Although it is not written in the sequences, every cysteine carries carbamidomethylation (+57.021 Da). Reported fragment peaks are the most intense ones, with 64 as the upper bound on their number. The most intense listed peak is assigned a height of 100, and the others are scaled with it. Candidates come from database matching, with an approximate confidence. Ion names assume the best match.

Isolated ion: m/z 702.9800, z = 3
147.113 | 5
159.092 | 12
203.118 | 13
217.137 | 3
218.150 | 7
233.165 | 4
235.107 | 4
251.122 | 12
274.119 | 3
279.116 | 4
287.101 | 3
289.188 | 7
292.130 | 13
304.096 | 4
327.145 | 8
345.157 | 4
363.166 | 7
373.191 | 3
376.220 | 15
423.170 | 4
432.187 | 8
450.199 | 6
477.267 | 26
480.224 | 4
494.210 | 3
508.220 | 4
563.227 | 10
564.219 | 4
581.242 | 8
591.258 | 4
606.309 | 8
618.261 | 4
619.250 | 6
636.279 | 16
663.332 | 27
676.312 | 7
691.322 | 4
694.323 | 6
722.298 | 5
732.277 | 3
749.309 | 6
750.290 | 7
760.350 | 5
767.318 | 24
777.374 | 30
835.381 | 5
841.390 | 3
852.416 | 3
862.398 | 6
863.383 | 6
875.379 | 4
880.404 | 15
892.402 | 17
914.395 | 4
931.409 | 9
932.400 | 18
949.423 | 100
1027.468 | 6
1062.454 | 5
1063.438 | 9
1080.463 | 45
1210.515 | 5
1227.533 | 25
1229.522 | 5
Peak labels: y1 at 147.113, y2 at 218.150, y3 at 289.188, y4 at 376.220, y5 at 477.267, y6 at 606.309, y7 at 663.332, y8 at 777.374, y9 at 892.402, y10 at 949.423, y11 at 1080.463, y12 at 1227.533, b2 at 274.119, b3 at 345.157, b4 at 508.220, b5 at 636.279, b6 at 767.318, b7 at 880.404, b8 at 1027.468, y8-NH3 at 760.350, y9-NH3 at 875.379, y10-H2O at 931.409, y10-NH3 at 932.400, y11-H2O at 1062.454, y11-NH3 at 1063.438, y12-NH3 at 1210.515, b3-H2O at 327.145, b5-NH3 at 619.250, b6-H2O at 749.309, b6-NH3 at 750.290, b7-H2O at 862.398, b7-NH3 at 863.383, a4 at 480.224, internal AY at 235.107, internal FM-CO at 251.122, internal FM at 279.116, internal GDN at 287.101, internal YQ at 292.130, internal MGD at 304.096, internal AYQ at 363.166, internal QML at 373.191, internal YQM at 423.170, internal SAYQ at 450.199, internal AYQM at 494.210, immonium W at 159.092
What it could be:
1. WSAYQMLFMGDNGETSAAK 99%
PTMs: none
Chemical formula: C92H135N23O30S2
Monoisotopic mass: 2105.9187 Da
Intensity explained: 85%
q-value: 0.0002
Measured neutral mass: 2105.918 Da
Stretches of unproven order: W1-S2

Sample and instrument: The biological material was derived from Segatella baroniae B14. Proteins were digested with trypsin. Instrument: Q Exactive HF; fragmentation: HCD.